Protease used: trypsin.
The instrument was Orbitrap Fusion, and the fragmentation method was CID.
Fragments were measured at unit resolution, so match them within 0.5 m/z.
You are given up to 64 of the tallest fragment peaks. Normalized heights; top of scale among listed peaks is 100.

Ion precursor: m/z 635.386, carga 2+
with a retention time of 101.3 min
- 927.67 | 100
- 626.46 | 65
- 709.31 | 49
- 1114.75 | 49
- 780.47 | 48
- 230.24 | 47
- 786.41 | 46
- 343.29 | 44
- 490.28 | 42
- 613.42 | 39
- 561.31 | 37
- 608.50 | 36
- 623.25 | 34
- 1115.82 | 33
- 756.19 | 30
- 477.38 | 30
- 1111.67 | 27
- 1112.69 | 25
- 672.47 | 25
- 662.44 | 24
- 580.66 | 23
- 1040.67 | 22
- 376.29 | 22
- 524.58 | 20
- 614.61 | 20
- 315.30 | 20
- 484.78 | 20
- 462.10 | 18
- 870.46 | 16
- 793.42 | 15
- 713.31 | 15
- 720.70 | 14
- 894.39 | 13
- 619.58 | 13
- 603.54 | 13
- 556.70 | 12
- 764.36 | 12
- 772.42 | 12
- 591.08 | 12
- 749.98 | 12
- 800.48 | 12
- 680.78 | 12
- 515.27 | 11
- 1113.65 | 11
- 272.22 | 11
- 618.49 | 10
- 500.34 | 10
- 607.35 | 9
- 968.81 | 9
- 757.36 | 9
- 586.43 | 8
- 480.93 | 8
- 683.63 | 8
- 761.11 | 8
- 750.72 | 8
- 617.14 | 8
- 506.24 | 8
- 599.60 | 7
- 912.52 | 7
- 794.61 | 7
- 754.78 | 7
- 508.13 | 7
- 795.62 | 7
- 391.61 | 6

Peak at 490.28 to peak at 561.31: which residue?
Measured gap 71.03 versus residue mass 71.04: a match to alanine (A).

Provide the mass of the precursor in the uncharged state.
1268.757 Da, found by subtracting 1.00728 from the m/z and multiplying the difference by 2.

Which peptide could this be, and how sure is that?
1. (tmt)-LFATMTK(tmt) - almost certain, 99%

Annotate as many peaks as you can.
376.29 is y1, 477.38 is y2, 608.50 is y3, 709.31 is y4, 780.47 is y5, 927.67 is y6, 343.29 is b1, 490.28 is b2, 561.31 is b3, 662.44 is b4, 793.42 is b5, 894.39 is b6, 315.30 is a1, 626.46 is precursor-18^2, 794.61 is b5 isotope

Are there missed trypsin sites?
Zero.

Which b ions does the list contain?
b1, b2, b3, b4, b5 and b6.

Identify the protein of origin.
Importin alpha re-exporter (PAPYR_7911, A0ABQ8UGG4), residues 1022 to 1028.